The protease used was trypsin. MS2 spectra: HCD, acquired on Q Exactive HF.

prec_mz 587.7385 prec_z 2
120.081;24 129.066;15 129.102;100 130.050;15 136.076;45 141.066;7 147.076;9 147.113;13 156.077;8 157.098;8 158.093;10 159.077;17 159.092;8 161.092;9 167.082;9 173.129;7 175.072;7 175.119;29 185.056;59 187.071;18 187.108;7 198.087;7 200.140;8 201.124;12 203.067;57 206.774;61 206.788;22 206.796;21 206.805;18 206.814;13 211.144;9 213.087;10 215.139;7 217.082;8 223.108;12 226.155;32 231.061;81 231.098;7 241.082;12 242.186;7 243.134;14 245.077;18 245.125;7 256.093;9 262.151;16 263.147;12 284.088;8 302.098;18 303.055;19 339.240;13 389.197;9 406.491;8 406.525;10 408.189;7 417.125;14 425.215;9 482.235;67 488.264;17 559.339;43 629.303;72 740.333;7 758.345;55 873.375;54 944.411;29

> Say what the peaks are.
175.119 → y1
262.151 → y2
425.215 → y3
482.235 → y4
629.303 → y5
758.345 → y6
873.375 → y7
944.411 → y8
231.061 → b2
302.098 → b3
417.125 → b4
158.093 → y1-NH3
245.125 → y2-NH3
408.189 → y3-NH3
740.333 → y6-H2O
284.088 → b3-H2O
203.067 → a2
159.077 → internal DA-CO
187.071 → internal DA
217.082 → internal DE-CO
245.077 → internal DE
120.081 → immonium F
136.076 → immonium Y

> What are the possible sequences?
DDADEFGYSR [99%]

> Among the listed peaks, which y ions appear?
y1, y2, y3, y4, y5, y6, y7 and y8.

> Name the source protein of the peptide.
Staphylococcal nuclease domain-containing protein 1 (SND1, Q7KZF4), residues 901 to 910.